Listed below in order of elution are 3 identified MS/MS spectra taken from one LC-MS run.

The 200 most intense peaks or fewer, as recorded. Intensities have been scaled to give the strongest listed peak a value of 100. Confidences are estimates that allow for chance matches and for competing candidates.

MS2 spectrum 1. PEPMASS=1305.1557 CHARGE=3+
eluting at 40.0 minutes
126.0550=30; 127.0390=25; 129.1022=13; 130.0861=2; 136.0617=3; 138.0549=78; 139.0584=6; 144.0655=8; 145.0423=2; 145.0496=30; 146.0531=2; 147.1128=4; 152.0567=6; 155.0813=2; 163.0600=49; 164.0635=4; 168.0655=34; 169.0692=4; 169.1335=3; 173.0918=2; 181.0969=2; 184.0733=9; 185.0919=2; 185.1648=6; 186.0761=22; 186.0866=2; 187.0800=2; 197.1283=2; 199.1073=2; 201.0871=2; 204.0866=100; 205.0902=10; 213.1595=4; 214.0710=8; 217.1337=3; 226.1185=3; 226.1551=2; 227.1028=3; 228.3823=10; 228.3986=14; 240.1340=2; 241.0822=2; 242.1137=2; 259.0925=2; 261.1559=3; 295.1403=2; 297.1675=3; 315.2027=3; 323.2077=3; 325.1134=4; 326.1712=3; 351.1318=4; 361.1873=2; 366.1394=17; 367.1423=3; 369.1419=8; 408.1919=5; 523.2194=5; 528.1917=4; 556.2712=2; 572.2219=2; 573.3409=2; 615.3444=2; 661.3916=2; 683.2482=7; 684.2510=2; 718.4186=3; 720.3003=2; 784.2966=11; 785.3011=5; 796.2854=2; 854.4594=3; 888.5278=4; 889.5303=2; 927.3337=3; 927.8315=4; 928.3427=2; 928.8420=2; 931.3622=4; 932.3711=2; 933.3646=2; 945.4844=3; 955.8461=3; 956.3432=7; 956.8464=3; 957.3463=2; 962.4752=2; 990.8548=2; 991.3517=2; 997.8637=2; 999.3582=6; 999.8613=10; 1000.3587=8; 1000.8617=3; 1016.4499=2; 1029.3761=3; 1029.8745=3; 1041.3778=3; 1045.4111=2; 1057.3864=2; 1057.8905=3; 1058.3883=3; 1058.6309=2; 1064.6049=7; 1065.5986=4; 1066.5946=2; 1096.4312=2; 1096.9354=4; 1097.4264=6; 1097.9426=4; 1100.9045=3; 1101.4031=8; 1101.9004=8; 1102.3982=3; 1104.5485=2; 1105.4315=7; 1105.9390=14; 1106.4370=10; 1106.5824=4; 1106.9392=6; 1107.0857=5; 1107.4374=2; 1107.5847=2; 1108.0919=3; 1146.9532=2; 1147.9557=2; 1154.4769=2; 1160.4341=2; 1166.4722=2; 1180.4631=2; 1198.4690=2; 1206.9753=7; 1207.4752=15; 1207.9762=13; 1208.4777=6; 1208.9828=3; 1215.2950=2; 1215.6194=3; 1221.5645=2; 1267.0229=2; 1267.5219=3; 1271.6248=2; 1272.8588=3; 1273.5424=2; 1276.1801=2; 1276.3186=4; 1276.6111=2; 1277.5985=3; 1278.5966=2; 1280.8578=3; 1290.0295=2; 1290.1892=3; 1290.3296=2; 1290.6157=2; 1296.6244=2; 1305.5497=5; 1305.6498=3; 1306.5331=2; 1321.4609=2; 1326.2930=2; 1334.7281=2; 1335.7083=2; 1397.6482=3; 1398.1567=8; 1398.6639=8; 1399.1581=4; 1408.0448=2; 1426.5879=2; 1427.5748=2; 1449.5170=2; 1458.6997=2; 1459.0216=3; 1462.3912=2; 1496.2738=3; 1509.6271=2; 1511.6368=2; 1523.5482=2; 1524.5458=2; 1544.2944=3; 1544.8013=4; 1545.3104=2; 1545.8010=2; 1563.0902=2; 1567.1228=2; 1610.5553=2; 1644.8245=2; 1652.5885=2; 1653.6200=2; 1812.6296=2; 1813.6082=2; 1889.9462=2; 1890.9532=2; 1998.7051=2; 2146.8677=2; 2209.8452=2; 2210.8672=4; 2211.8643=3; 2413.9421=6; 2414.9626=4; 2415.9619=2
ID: VISGPFC[+57.0215]EC[+57.0215]DN[+1702.5813]FTC[+57.0215]DM[+15.9949]NK via the M+1 peak
Confidence: fairly confident, 90%
Labelled peaks: y1-H2O (129.10), ox HexNAc fragment (138.05), ox HexNAc fragment iso1 (139.06), ox HexNAc fragment (144.07), y1 (147.11), int. GP (155.08), ox HexNAc-2H2O (168.07), ox HexNAc-2H2O iso1 (169.07), a2 (185.16), ox HexNAc-H2O (186.08), ox HexNAc-H2O iso1 (187.08), ox HexNAc (204.09), ox HexNAc iso1 (205.09), b2 (213.16), int. SGP (242.11), y2 (261.16), ox HexHexNAc (366.14), ox HexHexNAc iso1 (367.14), y3 (408.19), y4 (523.22), ox Hex2HexNAc (528.19), y5 (683.25), y5 iso1 (684.25), y6-CH4SO (720.30), y6 (784.30), y6 iso1 (785.30), y14++ (927.33), y14++ iso1 (927.83), y7 (931.36), y7 iso1 (932.37), y15++ (955.85), y15++ iso1 (956.34), y15++ iso2 (956.85), y15++ iso3 (957.35), y16-NH3++ (990.85), y16-NH3++ iso1 (991.35), y16++ (999.36), y16++ iso1 (999.86), y16++ iso2 (1000.36), y16++ iso3 (1000.86), y8 (1045.41), y9-CH4SO (1096.43), y9-CH4SO iso1 (1097.43), Y0++ (1105.43), Y0++ iso1 (1105.94), Y0++ iso2 (1106.44), Y0++ iso3 (1106.94), Y1++ (1206.98), Y1++ iso1 (1207.48), Y1++ iso2 (1207.98), Y1++ iso3 (1208.48)

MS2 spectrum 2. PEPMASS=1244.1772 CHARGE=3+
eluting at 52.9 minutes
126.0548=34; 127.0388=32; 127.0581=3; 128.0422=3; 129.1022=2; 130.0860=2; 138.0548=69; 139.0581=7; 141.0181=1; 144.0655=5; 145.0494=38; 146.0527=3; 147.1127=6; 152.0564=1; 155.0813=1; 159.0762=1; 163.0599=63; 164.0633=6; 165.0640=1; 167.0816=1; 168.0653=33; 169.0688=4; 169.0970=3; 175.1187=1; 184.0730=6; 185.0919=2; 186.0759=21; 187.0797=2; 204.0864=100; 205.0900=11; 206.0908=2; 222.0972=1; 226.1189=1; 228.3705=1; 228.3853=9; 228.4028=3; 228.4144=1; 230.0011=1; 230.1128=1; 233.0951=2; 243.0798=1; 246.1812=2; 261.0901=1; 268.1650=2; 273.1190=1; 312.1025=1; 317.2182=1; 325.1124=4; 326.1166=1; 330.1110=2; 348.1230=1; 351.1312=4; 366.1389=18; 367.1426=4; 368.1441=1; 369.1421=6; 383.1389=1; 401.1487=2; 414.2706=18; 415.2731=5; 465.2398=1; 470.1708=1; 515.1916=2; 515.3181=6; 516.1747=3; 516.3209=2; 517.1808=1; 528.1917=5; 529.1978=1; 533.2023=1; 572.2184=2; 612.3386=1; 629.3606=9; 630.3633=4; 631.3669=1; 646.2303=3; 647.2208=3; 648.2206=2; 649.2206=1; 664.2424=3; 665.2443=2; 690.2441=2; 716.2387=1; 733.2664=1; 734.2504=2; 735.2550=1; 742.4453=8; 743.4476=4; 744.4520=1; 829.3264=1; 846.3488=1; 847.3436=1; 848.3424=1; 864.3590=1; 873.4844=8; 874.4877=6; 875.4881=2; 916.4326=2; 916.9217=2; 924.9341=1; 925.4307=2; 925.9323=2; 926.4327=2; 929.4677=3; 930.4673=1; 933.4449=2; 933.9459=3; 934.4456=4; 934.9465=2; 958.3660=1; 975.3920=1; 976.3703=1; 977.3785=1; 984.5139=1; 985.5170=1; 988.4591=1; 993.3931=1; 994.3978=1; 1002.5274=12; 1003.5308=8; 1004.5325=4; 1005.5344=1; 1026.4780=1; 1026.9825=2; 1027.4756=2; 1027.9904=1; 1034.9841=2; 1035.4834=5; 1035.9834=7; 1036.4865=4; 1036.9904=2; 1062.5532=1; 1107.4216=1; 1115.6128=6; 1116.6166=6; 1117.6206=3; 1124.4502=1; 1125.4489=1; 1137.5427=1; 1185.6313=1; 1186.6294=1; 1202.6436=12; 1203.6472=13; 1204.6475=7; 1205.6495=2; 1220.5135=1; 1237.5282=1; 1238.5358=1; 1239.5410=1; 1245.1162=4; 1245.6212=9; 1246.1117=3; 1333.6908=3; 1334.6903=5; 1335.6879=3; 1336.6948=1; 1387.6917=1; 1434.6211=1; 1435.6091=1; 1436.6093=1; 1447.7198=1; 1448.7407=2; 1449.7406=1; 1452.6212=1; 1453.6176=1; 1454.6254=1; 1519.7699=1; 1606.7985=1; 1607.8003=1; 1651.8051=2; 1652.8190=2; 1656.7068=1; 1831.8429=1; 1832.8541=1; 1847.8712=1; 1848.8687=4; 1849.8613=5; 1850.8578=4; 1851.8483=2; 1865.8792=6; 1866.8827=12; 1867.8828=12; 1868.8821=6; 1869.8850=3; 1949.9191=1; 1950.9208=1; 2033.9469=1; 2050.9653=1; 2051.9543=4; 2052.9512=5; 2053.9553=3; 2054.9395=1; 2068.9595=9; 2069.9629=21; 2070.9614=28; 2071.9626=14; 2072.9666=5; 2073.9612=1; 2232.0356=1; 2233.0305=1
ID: EMSAN[+1864.6342]MSLEMLNTPAVK
Confidence: fairly confident, 90%
Labelled peaks: y1-H2O (129.10), y1-NH3 (130.09), ox HexNAc fragment (138.05), ox HexNAc fragment iso1 (139.06), ox HexNAc fragment (144.07), y1 (147.11), int. SA (159.08), ox HexNAc-2H2O (168.07), ox HexNAc-2H2O iso1 (169.07), int. PA (169.10), ox HexNAc-H2O (186.08), ox HexNAc-H2O iso1 (187.08), ox HexNAc (204.09), ox HexNAc iso1 (205.09), ox HexNAc iso2 (206.09), a2 (233.10), y2 (246.18), b2 (261.09), int. PAV (268.17), int. SAN (273.12), b3-H2O (330.11), b3 (348.12), ox HexHexNAc (366.14), ox HexHexNAc iso1 (367.14), ox HexHexNAc iso2 (368.14), b4-H2O (401.15), y4 (414.27), y4 iso1 (415.27), b5-H2O (515.19), y5 (515.32), b5-NH3 (516.17), y5 iso1 (516.32), b5-NH3 iso1 (517.18), ox Hex2HexNAc (528.19), ox Hex2HexNAc iso1 (529.20), y6-NH3 (612.34), y6 (629.36), y6 iso1 (630.36), y6 iso2 (631.37), b6-H2O (646.23), b6-NH3 (647.22), b6-NH3 iso1 (648.22), b6-NH3 iso2 (649.22), b6 (664.24), b6 iso1 (665.24), b7-NH3 (734.25), b7-NH3 iso1 (735.26), y7 (742.45), y7 iso1 (743.45), y7 iso2 (744.45), y8 (873.48), y8 iso1 (874.49), y8 iso2 (875.49), Y0++ (933.44), Y0++ iso1 (933.95), Y0++ iso2 (934.45), Y0++ iso3 (934.95), b9-H2O (975.39), b9-NH3 (976.37), b9-NH3 iso1 (977.38), b9 (993.39), b9 iso1 (994.40), y9 (1002.53), y9 iso1 (1003.53), y9 iso2 (1004.53), y9 iso3 (1005.53), Y1++ (1034.98), b10-NH3 (1107.42), y10 (1115.61), y10 iso1 (1116.62), y10 iso2 (1117.62), y11 (1202.64), y11 iso1 (1203.65), y11 iso2 (1204.65), y11 iso3 (1205.65), y12 (1333.69), y12 iso1 (1334.69), y12 iso2 (1335.69), y12 iso3 (1336.69), b13 (1452.62), b13 iso1 (1453.62), b13 iso2 (1454.63), Y0 (1865.88), Y0 iso1 (1866.88), Y0 iso2 (1867.88), Y0 iso3 (1868.88), Y1 (2068.96), Y1 iso1 (2069.96), Y1 iso2 (2070.96), Y1 iso3 (2071.96)

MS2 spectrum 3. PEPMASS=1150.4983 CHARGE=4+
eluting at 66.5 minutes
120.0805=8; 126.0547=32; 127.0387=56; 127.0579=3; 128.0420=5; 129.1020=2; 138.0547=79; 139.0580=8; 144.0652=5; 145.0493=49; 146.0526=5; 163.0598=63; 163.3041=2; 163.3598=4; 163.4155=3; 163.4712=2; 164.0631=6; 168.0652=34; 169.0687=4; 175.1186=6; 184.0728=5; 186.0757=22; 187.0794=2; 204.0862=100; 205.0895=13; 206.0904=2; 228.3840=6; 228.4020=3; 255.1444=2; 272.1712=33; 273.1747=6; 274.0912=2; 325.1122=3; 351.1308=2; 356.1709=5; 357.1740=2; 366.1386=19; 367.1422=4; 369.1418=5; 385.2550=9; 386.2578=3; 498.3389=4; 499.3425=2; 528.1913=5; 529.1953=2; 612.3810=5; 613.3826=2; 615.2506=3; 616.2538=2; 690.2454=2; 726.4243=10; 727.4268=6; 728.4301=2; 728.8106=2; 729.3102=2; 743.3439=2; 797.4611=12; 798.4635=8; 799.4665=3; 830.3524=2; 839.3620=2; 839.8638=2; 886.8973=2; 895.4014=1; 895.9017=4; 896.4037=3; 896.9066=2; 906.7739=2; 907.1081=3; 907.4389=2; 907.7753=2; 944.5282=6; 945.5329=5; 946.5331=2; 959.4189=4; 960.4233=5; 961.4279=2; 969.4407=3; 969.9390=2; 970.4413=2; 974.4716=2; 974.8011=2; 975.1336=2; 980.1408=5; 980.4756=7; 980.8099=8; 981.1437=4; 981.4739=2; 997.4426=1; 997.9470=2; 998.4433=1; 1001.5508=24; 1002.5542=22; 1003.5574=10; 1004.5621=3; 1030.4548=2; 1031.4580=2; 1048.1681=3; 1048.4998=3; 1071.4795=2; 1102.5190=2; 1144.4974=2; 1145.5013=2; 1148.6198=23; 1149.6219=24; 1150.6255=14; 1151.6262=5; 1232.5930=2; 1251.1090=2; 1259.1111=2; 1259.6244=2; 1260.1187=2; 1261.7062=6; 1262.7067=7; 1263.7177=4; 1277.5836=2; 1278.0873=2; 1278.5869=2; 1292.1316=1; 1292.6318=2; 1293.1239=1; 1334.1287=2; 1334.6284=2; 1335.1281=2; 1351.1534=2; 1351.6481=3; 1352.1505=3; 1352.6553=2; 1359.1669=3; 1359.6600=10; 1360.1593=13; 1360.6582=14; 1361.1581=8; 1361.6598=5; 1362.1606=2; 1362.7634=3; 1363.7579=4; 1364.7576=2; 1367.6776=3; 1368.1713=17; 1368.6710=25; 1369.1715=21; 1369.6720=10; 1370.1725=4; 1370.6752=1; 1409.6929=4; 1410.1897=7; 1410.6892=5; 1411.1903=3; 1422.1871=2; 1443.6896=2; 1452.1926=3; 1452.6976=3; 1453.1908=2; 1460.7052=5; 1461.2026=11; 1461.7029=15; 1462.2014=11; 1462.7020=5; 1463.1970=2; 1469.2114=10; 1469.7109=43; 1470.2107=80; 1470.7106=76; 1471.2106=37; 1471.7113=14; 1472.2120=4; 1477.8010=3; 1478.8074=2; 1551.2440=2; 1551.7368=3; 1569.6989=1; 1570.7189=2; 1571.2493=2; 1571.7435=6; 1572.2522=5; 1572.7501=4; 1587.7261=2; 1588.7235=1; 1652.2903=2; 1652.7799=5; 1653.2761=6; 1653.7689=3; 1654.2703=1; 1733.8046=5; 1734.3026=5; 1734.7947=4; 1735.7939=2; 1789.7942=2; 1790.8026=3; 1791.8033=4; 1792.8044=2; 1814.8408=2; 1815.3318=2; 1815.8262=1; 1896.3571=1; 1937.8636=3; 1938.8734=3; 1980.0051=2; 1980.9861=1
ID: FAHGSDKTDANN[+1864.6342]NTLFGFANNLLPR
Confidence: fairly confident, 90%
Labelled peaks: F immonium (120.08), ox HexNAc fragment (138.05), ox HexNAc fragment iso1 (139.06), ox HexNAc fragment (144.07), ox HexNAc-2H2O (168.07), ox HexNAc-2H2O iso1 (169.07), y1 (175.12), ox HexNAc-H2O (186.08), ox HexNAc-H2O iso1 (187.08), ox HexNAc (204.09), ox HexNAc iso1 (205.09), ox HexNAc iso2 (206.09), y2-NH3 (255.14), y2 (272.17), y2 iso1 (273.17), b3 (356.17), b3 iso1 (357.17), ox HexHexNAc (366.14), ox HexHexNAc iso1 (367.14), y3 (385.26), y3 iso1 (386.26), y4 (498.34), y4 iso1 (499.34), ox Hex2HexNAc (528.19), ox Hex2HexNAc iso1 (529.20), y5 (612.38), y5 iso1 (613.38), b6 (615.25), b6 iso1 (616.25), y6 (726.42), y6 iso1 (727.43), y6 iso2 (728.43), b14-NH3++ (728.81), b14-NH3++ iso1 (729.31), b7 (743.34), y7 (797.46), y7 iso1 (798.46), y7 iso2 (799.47), b17-H2O++ (886.90), b17++ (895.90), b17++ iso1 (896.40), b17++ iso2 (896.91), y8 (944.53), y8 iso1 (945.53), y8 iso2 (946.53), b9 (959.42), b9 iso1 (960.42), b9 iso2 (961.43), b18++ (969.44), b18++ iso1 (969.94), b18++ iso2 (970.44), y9 (1001.55), y9 iso1 (1002.55), y9 iso2 (1003.56), y9 iso3 (1004.56), b10 (1030.45), b10 iso1 (1031.46), b11 (1144.50), b11 iso1 (1145.50), y10 (1148.62), y10 iso1 (1149.62), y10 iso2 (1150.63), y10 iso3 (1151.63), y11 (1261.71), y11 iso1 (1262.71), y11 iso2 (1263.72), Y0++ (1367.68), Y1++ (1469.21), b15-NH3 (1569.70), b17 (1790.80), b17 iso1 (1791.80), b17 iso2 (1792.80), b18 (1937.86), b18 iso1 (1938.87)

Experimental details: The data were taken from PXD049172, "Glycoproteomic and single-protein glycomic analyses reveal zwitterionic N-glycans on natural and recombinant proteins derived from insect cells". The study's record names Spodoptera frugiperda and Trichoplusia ni. The sample was digested using trypsin. What were the spectra measured on? Orbitrap Exploris 480.